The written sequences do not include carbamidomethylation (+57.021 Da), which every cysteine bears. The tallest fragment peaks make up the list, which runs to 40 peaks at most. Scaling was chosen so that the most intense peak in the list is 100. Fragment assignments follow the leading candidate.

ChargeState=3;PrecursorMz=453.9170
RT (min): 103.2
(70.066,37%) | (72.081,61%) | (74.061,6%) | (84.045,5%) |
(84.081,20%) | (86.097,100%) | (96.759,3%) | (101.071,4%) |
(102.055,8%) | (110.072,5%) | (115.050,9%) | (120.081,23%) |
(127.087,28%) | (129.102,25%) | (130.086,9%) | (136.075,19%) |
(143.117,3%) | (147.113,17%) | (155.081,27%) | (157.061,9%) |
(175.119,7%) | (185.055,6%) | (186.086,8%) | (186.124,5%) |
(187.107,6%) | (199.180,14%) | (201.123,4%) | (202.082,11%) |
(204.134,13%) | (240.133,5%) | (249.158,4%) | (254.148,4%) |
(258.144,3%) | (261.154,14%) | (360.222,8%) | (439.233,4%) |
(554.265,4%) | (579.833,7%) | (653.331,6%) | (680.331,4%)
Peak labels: 147.113 (y1), 74.061 (y1^2), 204.134 (y2), 261.154 (y3), 360.222 (y4), 579.833 (y11^2), 202.082 (b2), 129.102 (y1-18), 130.086 (y1-17), 186.124 (y2-18), 187.107 (y2-17), 185.055 (b2-17), 115.050 (int(GG)), 70.066 (immonium P), 72.081 (immonium V), 84.045 (immonium E-18), 84.081 (immonium K-17), 86.097 (immonium L/I), 102.055 (immonium E), 120.081 (immonium F)
Shortlist:
* SNPIRGEFVVGGK (fairly confident, 90%)
Formula: C60H98N18O18
Error: -1.1 ppm
Explained intensity: 70%
Source protein: non-specific serine/threonine protein kinase (TRIADDRAFT_50603, B3S352)
Measured neutral mass: 1358.729 Da

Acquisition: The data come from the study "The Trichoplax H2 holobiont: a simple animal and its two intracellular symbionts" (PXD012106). This one is from Trichoplax sp. H2. Conditions of this sample: material: whole animals. The proteins were cleaved with trypsin. Measured on Q Exactive (HCD).